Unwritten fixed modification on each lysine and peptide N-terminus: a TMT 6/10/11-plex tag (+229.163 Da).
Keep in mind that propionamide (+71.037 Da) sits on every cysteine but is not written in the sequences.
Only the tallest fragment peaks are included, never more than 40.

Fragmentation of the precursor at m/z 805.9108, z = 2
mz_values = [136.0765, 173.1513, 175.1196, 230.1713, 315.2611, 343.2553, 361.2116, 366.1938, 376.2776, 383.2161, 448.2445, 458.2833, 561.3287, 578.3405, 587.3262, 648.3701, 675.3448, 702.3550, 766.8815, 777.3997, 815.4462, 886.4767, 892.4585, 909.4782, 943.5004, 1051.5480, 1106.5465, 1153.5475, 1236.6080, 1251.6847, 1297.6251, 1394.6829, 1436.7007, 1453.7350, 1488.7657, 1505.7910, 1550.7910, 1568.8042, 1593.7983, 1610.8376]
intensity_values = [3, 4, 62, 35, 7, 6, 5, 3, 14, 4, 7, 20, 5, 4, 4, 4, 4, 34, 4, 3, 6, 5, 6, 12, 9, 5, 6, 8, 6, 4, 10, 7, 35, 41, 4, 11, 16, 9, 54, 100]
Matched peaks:
ion	m/z
y1 +R	175.12
y7	909.48
y9 +ED	1153.55
b1 +L	343.26
b2 +D	458.28
b3 +E	587.33
b4 +D	702.36
b5 +L	815.45
b6 +A	886.48
b7 +G	943.50
b10 +YCR	1436.70
y7-NH3	892.46
a1	315.26
immonium Y	136.08
tag ion	230.17
Sequence: LDEDLAGYCRR [very strong]
Molecular formula: C65[13C]4H112N19[15N]O22S; Calculated mass: 1609.8085 Da; Error: -0.9 ppm; Organism: Mus musculus; Observed mass: 1609.807 Da; Order taken from the database: Y8-R10

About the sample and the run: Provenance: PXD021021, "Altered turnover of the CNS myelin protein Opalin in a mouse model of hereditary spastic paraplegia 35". The material is from Mus musculus. The digesting enzyme was trypsin. Measured on LTQ Orbitrap Velos. Multiply charged fragments may be listed at their singly charged m/z, since the data were charge-deconvoluted.